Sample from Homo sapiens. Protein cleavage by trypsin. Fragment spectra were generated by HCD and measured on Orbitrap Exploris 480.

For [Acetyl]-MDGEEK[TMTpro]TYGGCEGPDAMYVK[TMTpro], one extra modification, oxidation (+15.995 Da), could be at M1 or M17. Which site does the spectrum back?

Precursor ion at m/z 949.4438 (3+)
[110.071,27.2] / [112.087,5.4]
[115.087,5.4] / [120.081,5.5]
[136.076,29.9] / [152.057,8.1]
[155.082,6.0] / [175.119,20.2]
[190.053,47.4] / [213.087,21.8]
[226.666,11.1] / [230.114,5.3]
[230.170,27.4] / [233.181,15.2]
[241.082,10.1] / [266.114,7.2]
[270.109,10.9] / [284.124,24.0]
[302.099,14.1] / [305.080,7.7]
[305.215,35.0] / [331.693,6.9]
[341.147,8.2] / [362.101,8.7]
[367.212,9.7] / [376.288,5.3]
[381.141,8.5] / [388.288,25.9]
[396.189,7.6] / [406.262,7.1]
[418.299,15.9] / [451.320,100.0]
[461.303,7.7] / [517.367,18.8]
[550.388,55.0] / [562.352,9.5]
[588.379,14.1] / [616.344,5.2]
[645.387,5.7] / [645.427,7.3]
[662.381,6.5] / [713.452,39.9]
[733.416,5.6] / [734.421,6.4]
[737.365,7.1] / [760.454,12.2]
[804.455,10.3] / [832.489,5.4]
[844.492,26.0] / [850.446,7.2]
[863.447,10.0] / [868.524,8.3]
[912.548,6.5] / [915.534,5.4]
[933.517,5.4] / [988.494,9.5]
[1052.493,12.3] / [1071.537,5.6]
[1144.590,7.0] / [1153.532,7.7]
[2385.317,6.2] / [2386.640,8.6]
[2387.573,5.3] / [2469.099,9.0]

Result: site M1, [Acetyl]-M[Oxidation]DGEEK[TMTpro]TYGGCEGPDAMYVK[TMTpro]. It is M1, and not M17, that fits b1 at 190.053, y4 at 844.492 and b6 at 1052.493.

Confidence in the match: 99%
Ion assignments:
136.076 immonium Y
190.053 b1
241.082 b2-CH4SO
266.114 int EGP-H2O
270.109 int GPD
284.124 int EGP
302.099 int DGE
305.080 b2
305.215 tag ion
341.147 int GPDA
362.101 b3
451.320 y1
550.388 y2
713.452 y3
844.492 y4
915.534 y5
988.494 b6-CH4SO
1052.493 b6
1153.532 b7